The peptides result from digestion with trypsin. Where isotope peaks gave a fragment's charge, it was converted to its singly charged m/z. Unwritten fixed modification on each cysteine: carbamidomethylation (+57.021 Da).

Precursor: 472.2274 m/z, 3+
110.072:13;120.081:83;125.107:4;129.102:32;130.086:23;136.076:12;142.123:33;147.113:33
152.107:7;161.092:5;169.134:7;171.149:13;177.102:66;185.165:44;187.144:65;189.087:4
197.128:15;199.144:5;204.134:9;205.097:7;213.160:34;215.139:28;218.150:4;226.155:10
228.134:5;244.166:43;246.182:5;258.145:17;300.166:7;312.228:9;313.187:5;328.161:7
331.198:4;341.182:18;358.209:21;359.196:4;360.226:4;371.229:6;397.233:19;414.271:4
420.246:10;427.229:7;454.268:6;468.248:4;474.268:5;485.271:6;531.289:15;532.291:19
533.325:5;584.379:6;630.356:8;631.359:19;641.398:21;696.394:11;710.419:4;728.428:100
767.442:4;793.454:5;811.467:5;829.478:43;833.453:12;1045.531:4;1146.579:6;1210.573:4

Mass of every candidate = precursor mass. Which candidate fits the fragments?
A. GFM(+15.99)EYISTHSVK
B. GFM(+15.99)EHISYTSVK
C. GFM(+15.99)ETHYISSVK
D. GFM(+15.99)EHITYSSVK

Candidate C: GFM(+15.99)ETHYISSVK. How many b and y ions does each candidate match? 4 for A, 4 for B, 8 for C and 5 for D.

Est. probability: 0.99
Interpreted peaks: 120.081 = immonium F, 177.102 = a(2), 147.113 = y(1), 129.102 = y(1)-H2O, 130.086 = y(1)-NH3, 110.072 = immonium H, 136.076 = immonium Y, 833.453 = y(7), 696.394 = y(6), 420.246 = y(4), 205.097 = b(2), 1146.579 = y(10)-CH4SO, 533.325 = y(5), 246.182 = y(2), 1210.573 = y(10), 1045.531 = y(9)-H2O